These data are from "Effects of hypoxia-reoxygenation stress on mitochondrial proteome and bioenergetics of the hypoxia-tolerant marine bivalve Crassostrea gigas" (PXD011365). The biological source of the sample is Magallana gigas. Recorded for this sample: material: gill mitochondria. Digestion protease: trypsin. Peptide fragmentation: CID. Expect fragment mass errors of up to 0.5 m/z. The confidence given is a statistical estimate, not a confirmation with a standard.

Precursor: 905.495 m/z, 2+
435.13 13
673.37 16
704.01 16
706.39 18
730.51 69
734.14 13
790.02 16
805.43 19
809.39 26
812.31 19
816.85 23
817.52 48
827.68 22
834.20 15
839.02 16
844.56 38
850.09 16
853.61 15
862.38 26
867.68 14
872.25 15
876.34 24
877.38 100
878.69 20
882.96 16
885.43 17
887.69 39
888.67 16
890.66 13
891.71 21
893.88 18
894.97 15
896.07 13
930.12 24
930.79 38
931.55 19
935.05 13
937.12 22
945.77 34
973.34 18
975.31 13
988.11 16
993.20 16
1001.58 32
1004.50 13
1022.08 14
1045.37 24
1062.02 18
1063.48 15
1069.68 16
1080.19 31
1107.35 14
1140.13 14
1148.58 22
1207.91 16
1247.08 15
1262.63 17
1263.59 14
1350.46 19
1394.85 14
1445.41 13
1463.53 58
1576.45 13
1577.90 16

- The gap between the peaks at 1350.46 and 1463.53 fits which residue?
  Delta = 113.07; match: leucine or isoleucine (L/I) (residue mass 113.08).

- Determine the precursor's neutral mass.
  The expression (m/z − 1.00728) × 2 evaluates to 1808.975 Da.

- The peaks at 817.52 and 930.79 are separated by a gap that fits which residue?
  Between the peaks lies a gap of 113.27, matching leucine or isoleucine (L/I), for which the residue mass is 113.08.

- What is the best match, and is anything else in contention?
  1. LSFAENFALSGAAAIISK, probability 99%

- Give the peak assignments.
    673.37 y7+
  730.51 y8+
  805.43 y16++
  809.39 b7+
  817.52 y9+
  862.38 b8-H2O+
  930.79 y10+
  975.31 b9-H2O+
  1001.58 y11+
  1063.48 b10-NH3+
  1080.19 b10+
  1148.58 y12+
  1262.63 y13+
  1263.59 y13+ iso1
  1350.46 b14+
  1463.53 b15+

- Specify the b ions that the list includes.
  b7, b10, b14 and b15.